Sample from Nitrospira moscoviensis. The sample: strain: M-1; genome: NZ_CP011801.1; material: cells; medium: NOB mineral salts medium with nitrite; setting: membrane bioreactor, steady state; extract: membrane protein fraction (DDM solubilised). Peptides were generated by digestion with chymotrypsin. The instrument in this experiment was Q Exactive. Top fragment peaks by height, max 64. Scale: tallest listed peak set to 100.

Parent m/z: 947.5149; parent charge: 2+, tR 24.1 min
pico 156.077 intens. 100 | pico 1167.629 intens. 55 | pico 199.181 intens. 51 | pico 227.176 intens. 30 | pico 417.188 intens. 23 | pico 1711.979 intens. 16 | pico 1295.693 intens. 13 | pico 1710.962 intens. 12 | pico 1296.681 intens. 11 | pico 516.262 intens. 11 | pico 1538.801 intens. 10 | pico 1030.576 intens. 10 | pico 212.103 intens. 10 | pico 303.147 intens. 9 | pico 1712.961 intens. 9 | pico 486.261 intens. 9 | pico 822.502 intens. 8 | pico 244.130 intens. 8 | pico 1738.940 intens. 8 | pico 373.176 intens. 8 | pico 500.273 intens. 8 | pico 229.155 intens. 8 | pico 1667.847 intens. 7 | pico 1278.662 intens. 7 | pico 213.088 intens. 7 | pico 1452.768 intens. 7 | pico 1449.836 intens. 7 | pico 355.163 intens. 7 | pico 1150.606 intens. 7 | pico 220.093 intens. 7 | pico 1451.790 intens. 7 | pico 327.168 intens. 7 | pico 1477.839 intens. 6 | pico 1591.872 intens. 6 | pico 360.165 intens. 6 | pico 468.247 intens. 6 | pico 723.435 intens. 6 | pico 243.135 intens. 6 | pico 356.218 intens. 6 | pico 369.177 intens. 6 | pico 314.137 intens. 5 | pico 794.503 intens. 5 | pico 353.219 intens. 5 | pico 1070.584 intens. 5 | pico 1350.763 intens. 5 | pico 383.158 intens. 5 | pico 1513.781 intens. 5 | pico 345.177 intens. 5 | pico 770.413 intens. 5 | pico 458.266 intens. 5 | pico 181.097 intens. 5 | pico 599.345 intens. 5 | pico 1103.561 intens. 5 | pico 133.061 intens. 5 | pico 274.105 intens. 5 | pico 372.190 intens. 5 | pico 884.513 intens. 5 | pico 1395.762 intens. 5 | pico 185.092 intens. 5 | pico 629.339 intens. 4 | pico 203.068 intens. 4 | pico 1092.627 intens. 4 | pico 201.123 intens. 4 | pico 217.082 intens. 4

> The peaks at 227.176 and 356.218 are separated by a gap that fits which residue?
Observed 129.042, residue mass 129.043, matched to glutamate (E).

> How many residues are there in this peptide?
It contains 18 residues.

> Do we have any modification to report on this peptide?
No modification to report.

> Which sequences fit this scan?
IIESGVQPGERVIVGGFH (99%)

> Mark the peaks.
156.077: y1, 199.181: a2, 217.082: internal ES, 227.176: b2, 243.135: internal IE, 244.130: internal SGV, 274.105: internal ESG, 303.147: y2, 356.218: b3, 360.165: y3, 372.190: internal SGVQ, 417.188: y4, 500.273: b5, 516.262: y5, 599.345: b6, 629.339: y6, 884.513: y8, 1070.584: y10, 1150.606: y11-NH3, 1167.629: y11, 1278.662: y12-NH3, 1295.693: y12, 1449.836: a14, 1451.790: y14, 1477.839: b14, 1538.801: y15, 1591.872: b16, 1667.847: y16, 1710.962: a17, 1711.979: a17 iso1, 1738.940: b17

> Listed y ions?
y1, y2, y3, y4, y5, y6, y8, y10, y11, y12, y14, y15 and y16.

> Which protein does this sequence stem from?
RND efflux system, membrane fusion protein (NITMOv2_0024, A0A0K2G6A9), residues 352 to 369.